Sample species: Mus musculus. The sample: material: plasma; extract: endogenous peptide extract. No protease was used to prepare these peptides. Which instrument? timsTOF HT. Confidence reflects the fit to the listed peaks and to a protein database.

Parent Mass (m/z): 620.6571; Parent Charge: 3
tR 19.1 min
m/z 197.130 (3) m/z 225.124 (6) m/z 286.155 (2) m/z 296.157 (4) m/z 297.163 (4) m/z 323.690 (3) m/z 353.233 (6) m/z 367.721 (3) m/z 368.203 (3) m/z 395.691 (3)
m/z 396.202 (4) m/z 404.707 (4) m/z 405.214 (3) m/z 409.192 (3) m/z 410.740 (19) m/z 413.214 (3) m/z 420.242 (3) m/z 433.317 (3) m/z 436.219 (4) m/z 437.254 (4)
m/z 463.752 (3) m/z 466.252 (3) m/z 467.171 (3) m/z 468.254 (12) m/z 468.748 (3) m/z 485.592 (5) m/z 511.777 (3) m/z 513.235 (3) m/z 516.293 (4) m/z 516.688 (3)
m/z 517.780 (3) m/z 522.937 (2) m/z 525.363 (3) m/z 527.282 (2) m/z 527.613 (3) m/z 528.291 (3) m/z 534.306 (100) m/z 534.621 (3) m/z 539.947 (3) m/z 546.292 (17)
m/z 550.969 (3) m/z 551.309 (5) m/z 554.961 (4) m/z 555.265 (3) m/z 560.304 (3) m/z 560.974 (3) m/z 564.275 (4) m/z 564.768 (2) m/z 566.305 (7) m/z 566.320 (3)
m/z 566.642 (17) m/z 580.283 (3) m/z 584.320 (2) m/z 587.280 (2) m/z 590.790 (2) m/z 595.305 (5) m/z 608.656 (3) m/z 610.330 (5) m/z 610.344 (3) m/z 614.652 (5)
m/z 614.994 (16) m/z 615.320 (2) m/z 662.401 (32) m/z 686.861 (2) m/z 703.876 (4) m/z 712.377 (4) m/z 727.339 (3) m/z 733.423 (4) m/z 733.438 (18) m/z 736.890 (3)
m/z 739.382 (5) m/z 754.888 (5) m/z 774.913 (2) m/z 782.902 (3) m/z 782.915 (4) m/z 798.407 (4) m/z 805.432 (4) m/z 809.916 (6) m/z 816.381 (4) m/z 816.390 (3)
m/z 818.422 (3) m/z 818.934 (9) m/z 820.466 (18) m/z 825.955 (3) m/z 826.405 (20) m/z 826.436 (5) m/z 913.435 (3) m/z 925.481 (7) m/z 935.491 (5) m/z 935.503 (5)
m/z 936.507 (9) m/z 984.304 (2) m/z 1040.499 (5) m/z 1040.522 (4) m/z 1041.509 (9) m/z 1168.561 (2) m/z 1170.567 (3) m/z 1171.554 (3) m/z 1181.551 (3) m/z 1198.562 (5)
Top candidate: [-17.0265]-QLAGTRESVDSAKPRVY (firm)
Chemical formula: C80H130N24O27; Theoretical neutral mass: 1858.9537 Da; Precursor error: -2.3 ppm; Explained intensity: 56%; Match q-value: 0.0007; Protein match: Vasopressin-neurophysin 2-copeptin (Avp, P35455); Protein's organism: Mus musculus; Precursor neutral mass: 1858.949 Da; Order taken from the database: Q1-L2, G4-T5, R15-Y17
Fragment annotation:
| m/z | ion |
|---|---|
| 197.13 | a2 |
| 225.12 | b2 |
| 296.16 | b3 |
| 353.23 | int PRV |
| 404.71 | b8-H2O^2+ |
| 410.74 | y7^2+ |
| 436.22 | b5-H2O |
| 437.25 | y3 |
| 468.25 | y8^2+ |
| 516.29 | y4-H2O |
| 517.78 | y9^2+ |
| 534.31 | y4 |
| 555.27 | b11-H2O^2+ |
| 564.28 | b11^2+ |
| 590.79 | b12-H2O^2+ |
| 610.33 | b6 |
| 614.65 | parent-H2O^3+ |
| 614.99 | parent-NH3^3+ |
| 662.40 | y5 |
| 703.88 | y12^2+ |
| 733.44 | y6 |
| 739.38 | b7 |
| 782.90 | y14^2+ |
| 798.41 | a8 |
| 809.92 | y15-NH3^2+ |
| 818.42 | y15^2+ |
| 820.47 | y7 |
| 826.41 | b8 |
| 925.48 | b9 |
| 935.49 | y8 |
| 1040.50 | b10 |
| 1181.55 | b12-NH3 |
| 1198.56 | b12 |